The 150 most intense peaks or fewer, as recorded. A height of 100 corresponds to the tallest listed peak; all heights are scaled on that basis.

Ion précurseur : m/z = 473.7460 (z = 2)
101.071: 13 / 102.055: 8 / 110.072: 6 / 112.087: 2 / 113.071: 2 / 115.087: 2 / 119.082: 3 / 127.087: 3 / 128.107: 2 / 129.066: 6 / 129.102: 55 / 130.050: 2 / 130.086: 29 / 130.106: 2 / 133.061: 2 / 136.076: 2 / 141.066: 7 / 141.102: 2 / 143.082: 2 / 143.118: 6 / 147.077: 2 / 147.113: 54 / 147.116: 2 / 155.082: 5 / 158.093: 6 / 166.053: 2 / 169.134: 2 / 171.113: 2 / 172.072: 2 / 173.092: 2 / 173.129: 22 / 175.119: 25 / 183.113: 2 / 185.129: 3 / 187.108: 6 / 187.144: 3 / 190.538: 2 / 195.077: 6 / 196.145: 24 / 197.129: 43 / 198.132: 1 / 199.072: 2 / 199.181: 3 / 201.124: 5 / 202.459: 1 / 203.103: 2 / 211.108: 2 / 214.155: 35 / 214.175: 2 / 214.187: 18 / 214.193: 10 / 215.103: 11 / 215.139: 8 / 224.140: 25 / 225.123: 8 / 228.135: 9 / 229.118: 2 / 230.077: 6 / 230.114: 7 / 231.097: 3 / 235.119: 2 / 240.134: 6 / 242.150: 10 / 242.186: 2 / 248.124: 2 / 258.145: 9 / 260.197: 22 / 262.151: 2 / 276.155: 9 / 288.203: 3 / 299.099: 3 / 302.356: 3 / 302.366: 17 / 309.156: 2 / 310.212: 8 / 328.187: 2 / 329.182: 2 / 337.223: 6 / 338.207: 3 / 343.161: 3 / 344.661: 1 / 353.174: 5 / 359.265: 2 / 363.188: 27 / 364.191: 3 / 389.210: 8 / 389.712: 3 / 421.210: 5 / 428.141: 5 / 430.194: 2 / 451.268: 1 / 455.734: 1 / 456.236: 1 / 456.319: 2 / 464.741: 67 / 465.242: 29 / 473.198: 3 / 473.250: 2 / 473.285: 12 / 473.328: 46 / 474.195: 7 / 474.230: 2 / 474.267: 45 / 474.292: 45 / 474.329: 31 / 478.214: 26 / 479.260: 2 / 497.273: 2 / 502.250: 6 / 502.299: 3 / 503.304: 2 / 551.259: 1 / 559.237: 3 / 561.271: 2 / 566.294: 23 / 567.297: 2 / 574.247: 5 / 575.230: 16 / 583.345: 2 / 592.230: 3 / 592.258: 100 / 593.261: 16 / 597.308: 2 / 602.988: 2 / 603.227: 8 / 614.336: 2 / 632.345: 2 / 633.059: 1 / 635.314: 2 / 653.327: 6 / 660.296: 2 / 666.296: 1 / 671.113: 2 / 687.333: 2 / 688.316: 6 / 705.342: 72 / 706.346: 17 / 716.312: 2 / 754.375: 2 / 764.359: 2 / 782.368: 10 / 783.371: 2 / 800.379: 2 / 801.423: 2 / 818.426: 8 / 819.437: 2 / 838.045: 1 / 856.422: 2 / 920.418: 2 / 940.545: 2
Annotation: 147.113 -> y1 +K; 276.155 -> y2 +E; 363.188 -> y3 +S; 478.214 -> y4 +D; 592.258 -> y5 +N; 705.342 -> y6 +I; 353.174 -> y6++; 818.426 -> y7 +L; 242.150 -> b2 +QL; 800.379 -> b7; 129.102 -> y1-H2O; 130.086 -> y1-NH3; 258.145 -> y2-H2O; 231.097 -> y4-NH3++; 574.247 -> y5-H2O; 575.230 -> y5-NH3; 687.333 -> y6-H2O; 688.316 -> y6-NH3; 344.661 -> y6-NH3++; 224.140 -> b2-H2O; 225.123 -> b2-NH3; 337.223 -> b3-H2O; 338.207 -> b3-NH3; 451.268 -> b4-H2O; 566.294 -> b5-H2O; 653.327 -> b6-H2O; 782.368 -> b7-H2O; 101.071 -> a1; 214.155 -> a2; 464.741 -> prec-H2O++; 228.135 -> internal-IN; 230.077 -> internal-ND; 343.161 -> internal-IND; 430.194 -> internal-INDS; 102.055 -> E immonium; 130.106 -> y1-H2O 13C; 364.191 -> y3 13C; 465.242 -> prec-H2O++ 13C; 567.297 -> b5-H2O 13C; 593.261 -> y5 13C; 706.346 -> y6 13C; 783.371 -> b7-H2O 13C; 819.437 -> y7 13C
Call: QLINDSEK
Estimated probability: 99%
Also possible: -
Modified residues: none
Molecular formula: C39H67N11O16
Mass error: +0.8 ppm
Matched intensity: 54%
Cleavages seen: 7 of 7
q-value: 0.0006
Protein: Type 4 apparatus protein DotY (dotY, Q5ZYR7)
Position in protein: 173-180
Taxon: Legionella pneumophila
Precursor neutral mass: 945.477 Da
Residues whose order the peaks leave open: none

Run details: The sample comes from Legionella pneumophila. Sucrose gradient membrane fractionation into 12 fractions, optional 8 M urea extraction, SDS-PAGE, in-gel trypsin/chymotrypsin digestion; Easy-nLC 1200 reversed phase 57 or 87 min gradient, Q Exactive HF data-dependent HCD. Peptides were generated by digestion with trypsin. The fragmentation method was HCD.